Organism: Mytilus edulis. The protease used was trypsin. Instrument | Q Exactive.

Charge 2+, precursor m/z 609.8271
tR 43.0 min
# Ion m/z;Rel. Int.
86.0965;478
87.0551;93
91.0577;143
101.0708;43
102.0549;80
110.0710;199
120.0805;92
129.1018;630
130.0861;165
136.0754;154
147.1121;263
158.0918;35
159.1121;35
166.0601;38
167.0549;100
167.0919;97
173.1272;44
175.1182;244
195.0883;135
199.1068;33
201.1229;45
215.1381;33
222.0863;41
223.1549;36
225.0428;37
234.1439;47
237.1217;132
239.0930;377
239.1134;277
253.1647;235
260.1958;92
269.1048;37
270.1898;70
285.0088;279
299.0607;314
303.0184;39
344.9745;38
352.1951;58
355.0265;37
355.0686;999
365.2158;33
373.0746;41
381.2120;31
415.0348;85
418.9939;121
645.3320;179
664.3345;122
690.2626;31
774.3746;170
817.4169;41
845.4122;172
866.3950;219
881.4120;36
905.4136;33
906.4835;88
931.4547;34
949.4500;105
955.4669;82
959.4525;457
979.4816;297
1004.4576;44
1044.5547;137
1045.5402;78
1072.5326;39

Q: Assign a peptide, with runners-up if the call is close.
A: LRPYDEANLK (99%)

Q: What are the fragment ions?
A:
  86.0965 Imm-L/I
  87.0551 Imm-N
  102.0549 Imm-E
  129.1018 y1-H2O
  130.0861 y1-NH3
  136.0754 Imm-Y
  147.1121 y1
  253.1647 b2-NH3
  260.1958 y2
  270.1898 b2
  645.3320 b5
  774.3746 b6
  817.4169 a7
  845.4122 b7
  931.4547 y8-H2O
  949.4500 y8
  959.4525 b8
  1072.5326 b9